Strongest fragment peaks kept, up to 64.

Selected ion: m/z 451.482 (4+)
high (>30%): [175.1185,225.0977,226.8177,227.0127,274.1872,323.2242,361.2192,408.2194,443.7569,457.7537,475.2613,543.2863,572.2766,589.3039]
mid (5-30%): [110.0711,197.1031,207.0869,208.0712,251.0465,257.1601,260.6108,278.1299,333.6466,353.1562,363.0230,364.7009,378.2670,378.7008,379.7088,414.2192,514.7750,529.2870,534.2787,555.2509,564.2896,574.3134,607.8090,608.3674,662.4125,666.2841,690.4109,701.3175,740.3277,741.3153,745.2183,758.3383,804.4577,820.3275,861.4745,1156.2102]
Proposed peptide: (tmtpro)-SHQTGVNGENNSVR
Confidence: very high
Next best: none found
Calculated mass: 1801.8992 Da; Explained intensity: 47%; Neutral mass: 1801.899 Da; Residues whose order the peaks leave open: S1-T4
Annotation: 175.1185 -> y1 +R; 274.1872 -> y2 +V; 361.2192 -> y3 +S; 475.2613 -> y4 +N; 589.3039 -> y5 +N; 379.7088 -> b4^2+; 408.2194 -> b5^2+ +G; 457.7537 -> b6^2+ +V; 514.7750 -> b7^2+ +N; 543.2863 -> b8^2+ +G; 607.8090 -> b9^2+ +E; 257.1601 -> y2-17; 572.2766 -> y5-17; 701.3175 -> y6-17; 758.3383 -> y7-17; 534.2787 -> b8-18^2+; 110.0711 -> Imm-H

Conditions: The sample was digested using trypsin. Spectrometer: Orbitrap Fusion Lumos.